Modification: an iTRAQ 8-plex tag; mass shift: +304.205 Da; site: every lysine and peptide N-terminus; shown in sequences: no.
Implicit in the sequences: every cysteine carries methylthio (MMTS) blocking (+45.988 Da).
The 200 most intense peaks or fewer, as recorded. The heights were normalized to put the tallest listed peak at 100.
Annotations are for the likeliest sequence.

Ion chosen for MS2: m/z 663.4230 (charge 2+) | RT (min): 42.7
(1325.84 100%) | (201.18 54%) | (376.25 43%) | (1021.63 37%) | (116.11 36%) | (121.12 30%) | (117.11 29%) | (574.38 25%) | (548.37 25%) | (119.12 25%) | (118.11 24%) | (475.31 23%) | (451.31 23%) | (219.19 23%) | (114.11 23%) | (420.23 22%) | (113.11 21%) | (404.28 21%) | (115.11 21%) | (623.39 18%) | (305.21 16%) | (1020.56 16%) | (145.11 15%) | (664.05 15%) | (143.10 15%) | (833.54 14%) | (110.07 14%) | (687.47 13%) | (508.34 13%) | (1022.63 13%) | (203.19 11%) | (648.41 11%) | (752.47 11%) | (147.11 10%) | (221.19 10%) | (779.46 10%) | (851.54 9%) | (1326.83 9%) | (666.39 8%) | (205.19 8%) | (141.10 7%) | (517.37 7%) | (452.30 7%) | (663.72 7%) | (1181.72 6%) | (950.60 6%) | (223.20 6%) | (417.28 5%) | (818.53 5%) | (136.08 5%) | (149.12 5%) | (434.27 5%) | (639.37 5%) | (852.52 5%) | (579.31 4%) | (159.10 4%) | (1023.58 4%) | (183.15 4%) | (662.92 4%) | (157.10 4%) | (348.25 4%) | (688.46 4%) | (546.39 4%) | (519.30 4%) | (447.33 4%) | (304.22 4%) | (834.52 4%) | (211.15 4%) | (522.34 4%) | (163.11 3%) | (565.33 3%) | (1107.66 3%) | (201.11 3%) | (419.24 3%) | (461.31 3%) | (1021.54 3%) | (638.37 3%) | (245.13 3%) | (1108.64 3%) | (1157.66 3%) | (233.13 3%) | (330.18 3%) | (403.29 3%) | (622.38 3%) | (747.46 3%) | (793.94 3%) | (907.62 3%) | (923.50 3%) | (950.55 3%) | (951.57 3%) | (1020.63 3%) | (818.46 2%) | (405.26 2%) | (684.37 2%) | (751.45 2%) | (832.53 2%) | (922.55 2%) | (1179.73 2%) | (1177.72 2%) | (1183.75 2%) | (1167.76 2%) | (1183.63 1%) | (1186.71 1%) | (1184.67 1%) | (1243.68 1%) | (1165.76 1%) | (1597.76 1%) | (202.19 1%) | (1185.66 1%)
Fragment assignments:
mz,ion
113.11,tag reporter
114.11,tag reporter
115.11,tag reporter
116.11,tag reporter
117.11,tag reporter
118.11,tag reporter
119.12,tag reporter
121.12,tag reporter
305.21,cleaved tag
376.25,b1
447.33,a2
451.31,y1
475.31,b2
508.34,y2
546.39,a3
574.38,b3
639.37,y3
687.47,b4
752.47,y4
834.52,y5-NH3
851.54,y5
950.60,y6
1325.84,precursor
1326.83,precursor M+1
Ranking:
1. AVVLMGK - 99%
Modified residues: only the fixed ones | Error: -3.6 ppm | Cleavages seen: 6 of 6 | Source protein: Large ribosomal subunit protein uL10 (RPLP0, P05388) | Position in protein: 51-57 | Taxon: Homo sapiens

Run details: Sample species: Homo sapiens. The sample: strain: Calu-3; material: cells. Digested with trypsin. Acquisition instrument: TripleTOF 5600.